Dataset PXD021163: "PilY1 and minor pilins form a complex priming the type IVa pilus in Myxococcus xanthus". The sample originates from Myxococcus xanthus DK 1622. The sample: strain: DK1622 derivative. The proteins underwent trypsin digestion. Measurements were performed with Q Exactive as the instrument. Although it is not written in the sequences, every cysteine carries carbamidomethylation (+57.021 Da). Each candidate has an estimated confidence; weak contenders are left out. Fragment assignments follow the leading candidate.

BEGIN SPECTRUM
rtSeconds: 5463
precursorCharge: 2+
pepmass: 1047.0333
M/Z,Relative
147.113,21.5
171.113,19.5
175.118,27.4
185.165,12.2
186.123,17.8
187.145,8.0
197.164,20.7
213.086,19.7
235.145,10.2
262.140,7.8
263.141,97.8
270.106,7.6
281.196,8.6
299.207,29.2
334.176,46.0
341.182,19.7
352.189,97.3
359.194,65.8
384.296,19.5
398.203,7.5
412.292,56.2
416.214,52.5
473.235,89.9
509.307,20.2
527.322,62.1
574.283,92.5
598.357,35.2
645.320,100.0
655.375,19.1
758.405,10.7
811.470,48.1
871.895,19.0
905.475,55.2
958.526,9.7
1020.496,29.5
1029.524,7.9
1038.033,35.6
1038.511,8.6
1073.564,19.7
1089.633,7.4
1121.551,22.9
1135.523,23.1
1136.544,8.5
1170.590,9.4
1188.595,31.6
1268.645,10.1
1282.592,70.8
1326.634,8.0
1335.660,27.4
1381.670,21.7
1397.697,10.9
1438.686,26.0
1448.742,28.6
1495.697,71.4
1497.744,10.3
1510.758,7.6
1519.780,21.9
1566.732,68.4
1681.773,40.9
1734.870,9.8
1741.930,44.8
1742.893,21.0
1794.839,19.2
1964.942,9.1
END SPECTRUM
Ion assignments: 147.113 y1 | 171.113 internal GL | 186.123 b2 | 213.086 internal PD | 262.140 y2 | 270.106 internal GPD | 281.196 b3-H2O | 299.207 b3 | 341.182 y3-H2O | 359.194 y3 | 384.296 a4 | 398.203 y4-H2O | 412.292 b4 | 416.214 y4 | 473.235 y5 | 509.307 b5-H2O | 527.322 b5 | 574.283 y6 | 598.357 b6 | 645.320 y7 | 655.375 b7 | 758.405 y8 | 811.470 b9 | 905.475 y9 | 958.526 b10 | 1020.496 y10 | 1038.033 prec-H2O++ | 1038.511 prec-NH3++ | 1073.564 b11 | 1135.523 y11 | 1170.590 b12-H2O | 1188.595 b12 | 1282.592 y12 | 1335.660 b13 | 1381.670 y13 | 1438.686 y14 | 1448.742 b14 | 1495.697 y15 | 1519.780 b15 | 1566.732 y16 | 1681.773 y17 | 1734.870 b18 | 1794.839 y18 | 1964.942 y20
Peptide: KGLLDAGGVFDDFIATGGPDK
Confidence: 99%
PTMs: none; Elemental formula: C94H145N23O31; Share of listed intensity explained: 75%; Backbone bonds with an ion: 20 of 20; Protein match: Lipoxygenase family protein (MXAN_1744, Q1DBH9); Position in protein: 411-431; Protein's organism: Myxococcus xanthus